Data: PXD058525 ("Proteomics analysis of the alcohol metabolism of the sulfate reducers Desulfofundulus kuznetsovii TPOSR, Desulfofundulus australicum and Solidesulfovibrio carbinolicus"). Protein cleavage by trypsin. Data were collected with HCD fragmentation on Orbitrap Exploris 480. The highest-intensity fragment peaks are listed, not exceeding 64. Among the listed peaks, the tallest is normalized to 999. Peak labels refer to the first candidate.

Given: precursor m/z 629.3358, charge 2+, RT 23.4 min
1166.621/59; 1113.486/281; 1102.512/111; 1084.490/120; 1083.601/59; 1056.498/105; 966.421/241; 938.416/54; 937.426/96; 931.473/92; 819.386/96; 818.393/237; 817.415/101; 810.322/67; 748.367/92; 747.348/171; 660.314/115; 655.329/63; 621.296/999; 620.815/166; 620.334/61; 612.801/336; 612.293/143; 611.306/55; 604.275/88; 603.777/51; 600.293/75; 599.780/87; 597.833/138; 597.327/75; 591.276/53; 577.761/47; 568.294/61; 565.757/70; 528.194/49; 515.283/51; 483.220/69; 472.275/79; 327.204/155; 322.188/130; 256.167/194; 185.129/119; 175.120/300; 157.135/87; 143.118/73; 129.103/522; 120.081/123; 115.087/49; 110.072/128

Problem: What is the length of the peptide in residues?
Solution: It has 13 residues.

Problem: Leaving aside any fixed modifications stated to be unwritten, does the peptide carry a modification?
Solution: Negative.

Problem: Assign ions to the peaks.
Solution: y1 (175.120) | y6 (660.314) | y7 (747.348) | y8 (818.393) | y9 (931.473) | b2 (185.129) | b3 (256.167) | b4 (327.204) | a2 (157.135) | prec-H2O++ (620.334)

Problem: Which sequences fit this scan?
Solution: ALAALASPGEMAR
Estimated confidence: high

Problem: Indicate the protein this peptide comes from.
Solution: B12-binding domain-containing radical SAM protein (C3Y92_18895, A0A4P6HPH0, Solidesulfovibrio carbinolicus), residues 460 to 472.

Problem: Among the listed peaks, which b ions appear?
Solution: b2, b3 and b4.

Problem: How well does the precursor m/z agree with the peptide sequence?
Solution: The calculated m/z comes out at 629.3346, for an error of +1.9 ppm.

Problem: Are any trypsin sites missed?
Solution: None.